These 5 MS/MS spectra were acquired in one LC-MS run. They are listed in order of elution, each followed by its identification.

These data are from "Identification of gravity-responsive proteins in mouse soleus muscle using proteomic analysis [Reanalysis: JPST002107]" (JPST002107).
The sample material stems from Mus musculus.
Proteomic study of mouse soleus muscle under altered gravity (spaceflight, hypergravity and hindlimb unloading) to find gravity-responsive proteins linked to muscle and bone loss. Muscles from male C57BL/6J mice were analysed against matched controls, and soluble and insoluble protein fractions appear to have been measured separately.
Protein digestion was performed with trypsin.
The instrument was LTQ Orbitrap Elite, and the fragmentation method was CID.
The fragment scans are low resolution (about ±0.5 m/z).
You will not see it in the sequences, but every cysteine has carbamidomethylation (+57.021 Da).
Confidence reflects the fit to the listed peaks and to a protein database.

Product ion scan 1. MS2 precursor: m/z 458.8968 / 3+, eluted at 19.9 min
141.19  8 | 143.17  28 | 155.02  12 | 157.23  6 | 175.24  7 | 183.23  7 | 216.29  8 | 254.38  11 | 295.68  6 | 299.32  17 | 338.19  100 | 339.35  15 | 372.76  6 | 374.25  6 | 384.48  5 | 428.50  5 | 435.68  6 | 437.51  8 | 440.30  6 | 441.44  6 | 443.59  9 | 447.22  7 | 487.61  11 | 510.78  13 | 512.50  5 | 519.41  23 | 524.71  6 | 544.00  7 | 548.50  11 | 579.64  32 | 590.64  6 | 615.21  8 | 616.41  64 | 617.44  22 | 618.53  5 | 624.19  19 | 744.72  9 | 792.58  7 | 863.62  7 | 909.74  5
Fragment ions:
m/z 338.19: y2
m/z 579.64: y10-H2O 2+
m/z 519.41: b10 2+
m/z 624.19: y11 2+
m/z 615.21: y11-H2O 2+ or y11-NH3 2+
m/z 175.24: y1
m/z 183.23: b2-NH3
m/z 792.58: y6
m/z 863.62: y7
m/z 295.68: y4 2+
m/z 157.23: y1-H2O
m/z 384.48: b8-H2O 2+
m/z 512.50: b5
Sequences that fit:
* KAQALASDHDYR: secure
Calculated mass: 1373.6688 Da | Mass error: -0.1 ppm | Measured neutral mass: 1373.669 Da

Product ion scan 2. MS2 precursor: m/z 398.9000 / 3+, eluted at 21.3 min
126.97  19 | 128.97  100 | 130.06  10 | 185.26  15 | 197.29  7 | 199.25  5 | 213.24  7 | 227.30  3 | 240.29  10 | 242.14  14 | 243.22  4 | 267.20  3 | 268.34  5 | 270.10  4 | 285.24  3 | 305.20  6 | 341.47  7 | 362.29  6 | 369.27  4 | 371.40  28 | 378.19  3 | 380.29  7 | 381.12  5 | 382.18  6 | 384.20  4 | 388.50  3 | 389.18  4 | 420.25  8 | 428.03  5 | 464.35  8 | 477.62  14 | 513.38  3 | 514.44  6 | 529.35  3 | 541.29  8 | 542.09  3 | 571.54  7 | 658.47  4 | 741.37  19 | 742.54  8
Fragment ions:
m/z 128.97: y1-H2O
m/z 371.40: y7 2+
m/z 741.37: y7
m/z 242.14: b2
m/z 477.62: y9 2+
m/z 742.54: y7 isotope
m/z 420.25: y4
m/z 541.29: y10 2+
m/z 305.20: y3
Sequences that fit:
* IKVLPSHDASK: secure
Calculated mass: 1193.6768 Da | Mass error: +1.1 ppm | Measured neutral mass: 1193.678 Da

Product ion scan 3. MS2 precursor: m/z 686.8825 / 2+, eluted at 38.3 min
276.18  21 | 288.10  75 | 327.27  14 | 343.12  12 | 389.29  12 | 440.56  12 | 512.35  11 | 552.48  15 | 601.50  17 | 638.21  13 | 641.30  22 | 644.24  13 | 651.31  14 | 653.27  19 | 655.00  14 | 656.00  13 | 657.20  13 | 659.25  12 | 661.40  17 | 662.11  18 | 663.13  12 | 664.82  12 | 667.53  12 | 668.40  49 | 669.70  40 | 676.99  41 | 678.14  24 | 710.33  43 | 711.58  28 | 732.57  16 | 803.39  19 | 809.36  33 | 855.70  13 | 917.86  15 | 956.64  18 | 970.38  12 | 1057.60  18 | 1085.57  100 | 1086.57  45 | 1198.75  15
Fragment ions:
m/z 1085.57: b10
m/z 288.10: y2
m/z 1086.57: b10 isotope
m/z 641.30: b6
m/z 803.39: y7
m/z 1057.60: a10
m/z 956.64: b9
m/z 732.57: y6
m/z 552.48: b5-H2O
m/z 1198.75: b11
m/z 327.27: b3
m/z 855.70: b8
Sequences that fit:
* AVRENATLTELR: secure
Calculated mass: 1371.7470 Da | Mass error: +2.5 ppm | Measured neutral mass: 1371.750 Da

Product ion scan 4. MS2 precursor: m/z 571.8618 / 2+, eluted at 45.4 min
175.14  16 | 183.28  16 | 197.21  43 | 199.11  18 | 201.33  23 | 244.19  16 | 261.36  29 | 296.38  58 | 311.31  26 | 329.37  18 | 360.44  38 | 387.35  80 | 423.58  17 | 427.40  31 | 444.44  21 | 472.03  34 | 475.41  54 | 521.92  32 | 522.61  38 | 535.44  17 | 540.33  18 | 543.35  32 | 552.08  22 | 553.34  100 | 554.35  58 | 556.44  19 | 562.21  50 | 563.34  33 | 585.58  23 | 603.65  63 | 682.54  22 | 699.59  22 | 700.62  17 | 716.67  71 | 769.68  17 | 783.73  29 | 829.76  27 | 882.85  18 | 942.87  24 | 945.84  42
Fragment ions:
m/z 716.67: y6
m/z 603.65: y5
m/z 296.38: b3-H2O
m/z 475.41: y4
m/z 360.44: y3
m/z 522.61: y9 2+ or b5-H2O
m/z 472.03: y8 2+
m/z 427.40: b4
m/z 261.36: y2
m/z 783.73: b7
m/z 829.76: y7
m/z 942.87: y8
m/z 201.33: b2
m/z 585.58: y5-H2O
m/z 699.59: y6-NH3
m/z 882.85: b8
m/z 183.28: b2-H2O
Sequences that fit:
* VTLLIKDVNK: secure
Calculated mass: 1141.7071 Da | Mass error: +1.7 ppm | Measured neutral mass: 1141.709 Da

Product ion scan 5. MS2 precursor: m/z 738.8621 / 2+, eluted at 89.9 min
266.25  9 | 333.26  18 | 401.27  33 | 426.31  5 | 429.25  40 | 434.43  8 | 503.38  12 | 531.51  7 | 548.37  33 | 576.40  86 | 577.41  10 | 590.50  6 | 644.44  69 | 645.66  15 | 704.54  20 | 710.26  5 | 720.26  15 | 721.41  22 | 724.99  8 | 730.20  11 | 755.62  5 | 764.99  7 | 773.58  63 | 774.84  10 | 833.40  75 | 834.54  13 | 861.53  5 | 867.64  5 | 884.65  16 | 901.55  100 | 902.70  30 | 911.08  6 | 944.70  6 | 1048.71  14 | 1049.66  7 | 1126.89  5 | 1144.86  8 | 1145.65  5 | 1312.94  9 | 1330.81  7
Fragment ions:
m/z 901.55: y7
m/z 576.40: b5
m/z 833.40: b7
m/z 644.44: y5
m/z 773.58: y6
m/z 429.25: b4
m/z 548.37: a5
m/z 401.27: a4
m/z 902.70: y7 isotope
m/z 704.54: b6
m/z 333.26: y2
m/z 884.65: y7-NH3
m/z 1048.71: y8
m/z 834.54: b7 isotope
m/z 730.20: p-H2O 2+
m/z 577.41: b5 isotope
m/z 266.25: b3
m/z 434.43: y3
m/z 1144.86: b10
m/z 1049.66: y8 isotope
m/z 1330.81: b11
m/z 1126.89: b10-H2O
m/z 755.62: y6-H2O
Sequences that fit:
* (pyro)-QGPYFQEPLTWK: secure
Calculated mass: 1475.7085 Da | Mass error: +0.8 ppm | Measured neutral mass: 1475.710 Da